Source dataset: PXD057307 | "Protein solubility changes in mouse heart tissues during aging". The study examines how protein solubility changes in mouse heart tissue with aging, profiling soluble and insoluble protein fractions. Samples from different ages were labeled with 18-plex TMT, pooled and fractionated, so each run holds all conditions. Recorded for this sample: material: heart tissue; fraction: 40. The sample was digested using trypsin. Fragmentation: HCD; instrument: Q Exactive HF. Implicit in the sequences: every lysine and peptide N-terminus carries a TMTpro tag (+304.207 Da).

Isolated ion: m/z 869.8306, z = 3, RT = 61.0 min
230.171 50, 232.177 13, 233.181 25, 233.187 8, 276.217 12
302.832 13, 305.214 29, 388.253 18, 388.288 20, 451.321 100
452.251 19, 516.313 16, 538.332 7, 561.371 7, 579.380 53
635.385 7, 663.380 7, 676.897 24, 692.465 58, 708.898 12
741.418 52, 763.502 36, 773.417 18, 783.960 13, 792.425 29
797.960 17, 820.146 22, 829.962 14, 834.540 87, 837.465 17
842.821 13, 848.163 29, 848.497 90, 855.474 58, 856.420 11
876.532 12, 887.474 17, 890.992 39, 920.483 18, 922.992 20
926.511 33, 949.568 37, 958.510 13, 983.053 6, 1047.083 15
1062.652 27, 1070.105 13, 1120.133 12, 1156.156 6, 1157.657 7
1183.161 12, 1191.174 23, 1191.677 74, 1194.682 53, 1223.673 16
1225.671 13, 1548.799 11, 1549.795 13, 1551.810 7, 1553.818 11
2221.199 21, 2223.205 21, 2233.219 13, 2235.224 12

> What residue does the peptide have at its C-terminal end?
Lysine, symbol K.

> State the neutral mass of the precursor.
Neutral mass: 2606.470 Da; formula: (m/z − 1.00728) × 3.

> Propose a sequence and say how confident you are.
M[Oxidation]QFEQKEIDAALQK 99%

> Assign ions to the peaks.
451.321 is y1; 848.497 is parent-CH4SO+++; 834.540 is y5; 692.465 is y3; 579.380 is y2; 949.568 is y6; 763.502 is y4; 792.425 is b4-CH4SO; 305.214 is cleaved tag; 1062.652 is y7; 922.992 is b10++; 452.251 is b1; 920.483 is b5-CH4SO; 773.417 is b7++; 887.474 is b9++; 516.313 is b2-CH4SO; 829.962 is b8++; 958.510 is b11++; 1070.105 is y13-NH3++; 876.532 is y10++; 708.898 is b6++; 856.420 is b4; 663.380 is b3-CH4SO; 561.371 is y2-H2O

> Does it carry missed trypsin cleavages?
Uncut after K6; total 1.

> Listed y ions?
y1, y2, y3, y4, y5, y6, y7 and y10.

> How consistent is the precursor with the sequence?
Compared with the calculated m/z (869.8259), the error amounts to +5.4 ppm.

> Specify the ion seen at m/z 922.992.
The ion b10++ gives the peak at m/z 922.992; it corresponds to the first 10 residues (MQFEQKEIDA), charge 2+.